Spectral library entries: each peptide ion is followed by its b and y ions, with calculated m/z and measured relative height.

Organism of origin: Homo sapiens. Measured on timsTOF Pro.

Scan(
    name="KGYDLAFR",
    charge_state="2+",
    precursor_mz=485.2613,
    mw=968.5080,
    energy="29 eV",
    ions=[(322.187, 681, "y2+"), (393.224, 670, "y3+"), (464.214, 928, "b4+"), (506.309, 881, "y4+"), (577.298, 599, "b5+"), (621.336, 846, "y5+"), (648.335, 905, "b6+"), (784.399, 540, "y6+"), (841.420, 999, "y7+")]
)

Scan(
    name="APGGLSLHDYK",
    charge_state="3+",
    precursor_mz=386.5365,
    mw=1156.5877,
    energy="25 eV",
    ions=[(283.140, 382, "b4+"), (310.176, 999, "y2+"), (338.177, 734, "y5++"), (425.203, 773, "y3+"), (483.256, 468, "b6+"), (495.256, 773, "y9++"), (562.262, 398, "y4+"), (596.340, 351, "b7+"), (675.346, 819, "y5+"), (762.378, 398, "y6+"), (932.484, 336, "y8+"), (989.505, 367, "y9+")]
)

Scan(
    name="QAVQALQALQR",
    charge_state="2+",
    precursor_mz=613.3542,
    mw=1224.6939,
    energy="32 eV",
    ions=[(299.171, 158, "b3+"), (303.178, 197, "y2+"), (416.262, 297, "y3+"), (427.230, 270, "b4+"), (487.299, 274, "y4+"), (498.267, 247, "b5+"), (611.351, 343, "b6+"), (615.357, 520, "y5+"), (728.441, 378, "y6+"), (739.410, 100, "b7+"), (799.478, 999, "y7+"), (927.537, 520, "y8+"), (1026.605, 220, "y9+"), (1097.643, 193, "y10+")]
)

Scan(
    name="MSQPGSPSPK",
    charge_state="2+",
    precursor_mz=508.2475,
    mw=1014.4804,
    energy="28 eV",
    ions=[(244.166, 566, "y2+"), (331.198, 433, "y3+"), (428.250, 959, "y4+"), (515.282, 566, "y5+"), (572.304, 425, "y6+"), (669.357, 999, "y7+"), (797.415, 739, "y8+"), (884.447, 802, "y9+")]
)

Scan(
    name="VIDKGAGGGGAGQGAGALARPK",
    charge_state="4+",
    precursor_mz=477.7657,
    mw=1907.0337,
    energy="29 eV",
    ions=[(328.187, 82, "b3+"), (406.717, 586, "b10++"), (471.304, 92, "y4+"), (513.303, 477, "b5+"), (584.340, 174, "b6+"), (584.388, 641, "y5+"), (655.425, 715, "y6+"), (712.446, 440, "y7+"), (783.484, 376, "y8+"), (812.426, 330, "b10+"), (840.505, 403, "y9+"), (848.448, 999, "y20++"), (940.485, 385, "b12+")]
)

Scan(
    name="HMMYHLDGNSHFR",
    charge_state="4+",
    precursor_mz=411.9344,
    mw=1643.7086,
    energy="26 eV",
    ions=[(269.107, 621, "b2+"), (322.187, 728, "y2+"), (350.638, 799, "b5++"), (400.147, 571, "b3+"), (416.688, 992, "y7++"), (459.246, 350, "y3+"), (464.694, 999, "b7++"), (473.230, 450, "y8++"), (541.760, 157, "y9++"), (546.278, 628, "y4+"), (563.211, 400, "b4+"), (660.321, 64, "y5+"), (717.343, 450, "y6+"), (832.370, 321, "y7+"), (945.454, 350, "y8+")]
)

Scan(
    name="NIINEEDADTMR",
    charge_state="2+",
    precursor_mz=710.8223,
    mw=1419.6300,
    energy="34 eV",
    ions=[(228.134, 398, "b2+"), (341.218, 622, "b3+"), (407.207, 510, "y3+"), (455.261, 382, "b4+"), (522.234, 438, "y4+"), (593.271, 443, "y5+"), (708.298, 560, "y6+"), (713.346, 178, "b6+"), (837.341, 999, "y7+"), (966.383, 454, "y8+"), (1080.426, 285, "y9+"), (1193.510, 285, "y10+")]
)

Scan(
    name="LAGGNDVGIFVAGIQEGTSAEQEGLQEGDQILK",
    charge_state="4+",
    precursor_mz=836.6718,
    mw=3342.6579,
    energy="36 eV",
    ions=[(242.150, 98, "b3+"), (373.281, 712, "y3+"), (465.748, 614, "y8++"), (501.340, 590, "y4+"), (528.241, 205, "b6+"), (550.801, 704, "y10++"), (615.322, 614, "y11++"), (616.366, 999, "y5+"), (627.310, 565, "b7+"), (673.388, 639, "y6+"), (679.352, 770, "y12++"), (684.331, 205, "b8+"), (797.415, 532, "b9+"), (802.430, 410, "y7+"), (873.431, 590, "y16++"), (930.489, 491, "y8+"), (944.484, 410, "b10+"), (966.463, 639, "y18++"), (1030.493, 385, "y19++"), (1043.552, 565, "b11+"), (1043.573, 590, "y9+"), (1100.595, 156, "y10+"), (1114.589, 221, "b12+"), (1115.545, 696, "y21++"), (1171.611, 115, "b13+"), (1200.598, 704, "y23++"), (1229.637, 328, "y11+")]
)